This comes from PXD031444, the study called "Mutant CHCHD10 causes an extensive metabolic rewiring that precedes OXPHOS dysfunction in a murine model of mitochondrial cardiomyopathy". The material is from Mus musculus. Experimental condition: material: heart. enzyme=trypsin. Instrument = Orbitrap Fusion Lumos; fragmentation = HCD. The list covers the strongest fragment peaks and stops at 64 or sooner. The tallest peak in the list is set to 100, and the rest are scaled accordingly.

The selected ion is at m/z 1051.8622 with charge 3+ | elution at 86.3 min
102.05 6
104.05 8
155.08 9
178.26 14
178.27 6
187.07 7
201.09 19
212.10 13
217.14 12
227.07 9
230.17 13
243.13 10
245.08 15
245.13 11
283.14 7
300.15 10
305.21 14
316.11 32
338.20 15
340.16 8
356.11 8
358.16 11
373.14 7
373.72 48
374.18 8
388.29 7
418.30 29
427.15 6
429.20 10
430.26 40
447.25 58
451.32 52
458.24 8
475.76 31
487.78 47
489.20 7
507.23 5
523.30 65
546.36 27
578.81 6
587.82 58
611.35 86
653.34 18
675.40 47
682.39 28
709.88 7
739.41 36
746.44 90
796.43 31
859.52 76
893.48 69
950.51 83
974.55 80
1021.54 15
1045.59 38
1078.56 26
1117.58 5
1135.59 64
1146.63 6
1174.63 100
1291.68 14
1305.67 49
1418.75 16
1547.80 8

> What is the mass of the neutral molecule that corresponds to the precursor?
M = (m/z − 1.00728) × 3 = 3152.565 Da.

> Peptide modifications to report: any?
Yes - a TMTpro tag on the N-terminus, carbamidomethylation on C25 and a TMTpro tag on K26.

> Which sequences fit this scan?
[TMTpro]-LQEALDAEMLEDEAGVGGAGPGGAC[Carbamidomethyl]K[TMTpro] (confidence 99%)

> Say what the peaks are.
102.05 immonium E, 104.05 immonium M, 155.08 int GP, 187.07 int DA, 201.09 int EA, 212.10 int GPG, 217.14 int ML-CO, 227.07 int ED-H2O, 243.13 int LE, 245.08 int ED, 245.13 int ML, 283.14 int GAGP, 300.15 int ALD, 305.21 cleaved tag, 316.11 int DAE, 358.16 int LED, 373.14 int DEAG, 374.18 int EML, 418.30 b1, 429.20 int EALD, 447.25 y6^2, 451.32 y1, 475.76 y7^2, 489.20 int MLED, 546.36 b2, 611.35 y2, 675.40 b3, 682.39 y3, 739.41 y4, 746.44 b4, 796.43 y5, 859.52 b5, 893.48 y6, 950.51 y7, 974.55 b6, 1021.54 y8, 1045.59 b7, 1078.56 y9, 1135.59 y10, 1174.63 b8, 1291.68 y12, 1305.67 b9, 1418.75 b10, 1547.80 b11

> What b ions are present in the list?
b1, b2, b3, b4, b5, b6, b7, b8, b9, b10 and b11.

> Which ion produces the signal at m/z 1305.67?
The signal at m/z 1305.67 corresponds to b9, namely the first 9 residues (LQEALDAEM), charge 1+.

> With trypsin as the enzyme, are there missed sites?
No site was missed.

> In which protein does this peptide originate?
Heterogeneous nuclear ribonucleoprotein U-like protein 2 (Hnrnpul2, Q00PI9), residues 33 to 58; it is shared, with other genes numbering 1.